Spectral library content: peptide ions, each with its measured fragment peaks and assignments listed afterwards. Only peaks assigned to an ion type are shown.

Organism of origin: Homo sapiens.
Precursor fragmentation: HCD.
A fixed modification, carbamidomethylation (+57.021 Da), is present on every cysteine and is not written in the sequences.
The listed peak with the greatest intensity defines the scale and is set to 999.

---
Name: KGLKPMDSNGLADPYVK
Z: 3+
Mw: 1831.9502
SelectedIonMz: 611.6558
mzs: [129.102,130.086,136.075,147.112,201.105,229.099,233.127,242.186,246.180,261.122,281.196,299.207,344.126,360.190,376.150,385.711,427.301,477.736,486.252,505.752,506.298,514.764,562.792,605.983,621.321,655.312,655.821,664.333,692.358,703.834,770.421,805.445,844.418,852.925,853.434,857.452,862.466,976.499,1011.489,1028.518,1063.540,1406.665]
intensities: [358,66,39,101,19,41,80,23,170,203,24,71,109,92,24,24,151,47,18,20,999,68,62,77,146,19,67,105,500,27,66,112,19,25,46,51,202,26,84,105,39,17]
ion: ["y1-H2O","y1-NH3","Y immonium","y1","int. PM-CO","int. PM","int. PY-CO","int. LK","y2","int. PY","b3-H2O","b3","int. PMD","int. PYV","int. DPY","b7^2+","b4","b9-NH3^2+","b9^2+","b10-H2O^2+","y4","b10^2+","b11-NH3^2+","precursor-NH3^3+","y5","y12^2+","b13-NH3^2+","b13^2+","y6","y13^2+","b7","y7","y16-NH3^2+","y16^2+","y16^2+ M+1","b8","y8","y9","b10-NH3","b10","y10","y13"]
How sure: high

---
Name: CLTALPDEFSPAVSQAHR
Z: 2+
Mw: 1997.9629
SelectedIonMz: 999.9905
mzs: [120.081,133.043,173.093,175.119,246.128,268.166,274.122,286.176,312.178,342.130,355.198,357.160,375.171,399.261,418.212,428.197,446.208,489.199,531.297,541.281,559.292,576.230,598.306,697.371,720.848,768.379,777.391,865.466,952.500,1099.563,1228.609,1343.632,1422.686,1423.670,1440.689,1553.772,1624.812,1725.847]
intensities: [41,76,31,107,126,24,167,59,36,36,74,147,163,28,36,337,284,25,127,48,83,23,91,42,115,33,26,180,110,90,94,31,26,27,999,61,35,29]
ion: ["F immonium","a1","int. TA","y1","a2","int. PAV","b2","int. LTA","y2","int. PDE","int. SPAV","b3-H2O","b3","int. LTAL","a4","b4-H2O","b4","int. PDEF","a5","b5-H2O","b5","int. PDEFS","y5","y6","y13^2+","y14-H2O^2+","y14^2+","y8","y9","y10","y11","y12","y13-H2O","y13-NH3","y13","y14","y15","y16"]
How sure: high

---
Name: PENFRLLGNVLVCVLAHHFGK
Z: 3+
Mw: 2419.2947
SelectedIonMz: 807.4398
mzs: [110.071,120.081,129.102,185.165,204.135,213.160,351.203,488.260,521.277,534.771,570.811,618.841,625.318,627.352,640.849,676.885,696.351,757.394,801.437,908.515,1041.548,1068.539,1097.600,1112.616,1140.618,1167.608,1253.700,1280.687,1352.761]
intensities: [211,423,186,353,157,141,210,155,749,143,999,117,290,475,149,200,146,131,144,239,412,788,259,122,299,483,333,120,141]
ion: ["H immonium","F immonium","y1-H2O","int. VL-CO","y2","int. VL","y3","y4","b9^2+","y9^2+","b10^2+","b11-NH3^2+","y5","b11^2+","y11^2+","b12^2+","y6","b6","precursor-H2O^3+","y8","b9","y9","y19^2+","a10","b10","y10","b11","y11","b12"]
How sure: high

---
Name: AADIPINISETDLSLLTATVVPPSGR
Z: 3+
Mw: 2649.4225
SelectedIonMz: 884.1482
mzs: [102.055,115.087,143.082,173.129,175.119,183.113,183.149,197.129,200.139,201.123,211.144,215.139,217.082,228.135,258.109,325.187,343.198,371.193,416.225,438.272,468.246,495.267,496.253,513.278,612.346,654.342,678.349,695.368,711.417,808.460,812.463,966.540,967.519,984.548,1097.632,1422.704]
intensities: [32,78,135,48,129,49,132,60,35,216,88,50,46,51,650,201,240,132,71,108,32,30,161,999,539,36,32,59,189,63,343,40,31,242,65,30]
ion: ["E immonium","a2","b2","int. IS-CO","y1","int. IS-H2O","int. IP-CO","int. VP","int. IN-CO","int. IS","int. IP","int. LT","int. SE","int. IN","b3","int. PIN","a4","b4","y4","int. IPIN","b5","y5-H2O","y5-NH3","y5","y6","int. PINISE","b7-NH3","b7","y7","b8","y8","y10-H2O","y10-NH3","y10","y11","b14-H2O"]
How sure: high

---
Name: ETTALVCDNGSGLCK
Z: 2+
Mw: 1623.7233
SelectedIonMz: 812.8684
mzs: [129.102,130.086,133.043,145.097,147.113,173.092,185.129,203.102,213.087,231.098,268.166,286.176,307.143,314.134,315.167,332.145,385.171,387.225,403.182,420.228,447.128,477.249,488.270,498.255,516.265,564.280,621.301,718.321,735.345,850.371,992.395,993.375,1010.402,1091.463,1109.470,1222.556,1293.590]
intensities: [240,58,51,129,95,314,91,115,210,137,66,155,431,540,54,108,698,65,326,92,53,300,106,155,119,178,301,74,340,229,97,152,999,69,727,324,131]
ion: ["y1-H2O","y1-NH3","C(cam) immonium","int. TA-CO","y1","int. TA","int. AL","a2","b2-H2O","b2","int. TAL-H2O","int. TAL","y2","b3-H2O","int. GSGL","b3","b4-H2O","int. TTAL","b4","y3","int. CDNG","y4","a5","b5-H2O","b5","y5","y6","y7-NH3","y7","y8","y9-H2O","y9-NH3","y9","y10-H2O","y10","y11","y12"]
How sure: high

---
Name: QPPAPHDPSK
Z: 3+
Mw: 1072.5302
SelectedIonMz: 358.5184
mzs: [110.072,129.102,130.086,141.102,147.113,157.097,169.097,185.092,208.108,209.092,216.134,234.145,235.119,253.093,292.145,305.161,305.659,313.187,331.197,340.672,350.146,352.514,363.172,376.199,421.183,424.717,446.224,518.236,583.284,680.336,725.337,751.372]
intensities: [423,336,234,397,273,65,235,120,393,518,80,220,307,208,128,55,100,95,999,373,574,126,519,361,100,94,161,224,191,498,87,84]
ion: ["H immonium","y1-H2O","y1-NH3","int. PA-CO","y1","y3-H2O^2+","int. PA","int. PS","b2-H2O","b2-NH3","y2-H2O","y2","int. PH","int. HD","y5^2+","b3-H2O","b6-H2O^2+","y3-H2O","y3","y6^2+","int. PHD","precursor-H2O^3+","b7-H2O^2+","b4-H2O","int. APHD","y8^2+","y4","int. PAPHD","y5","y6","b7-H2O","y7"]
How sure: high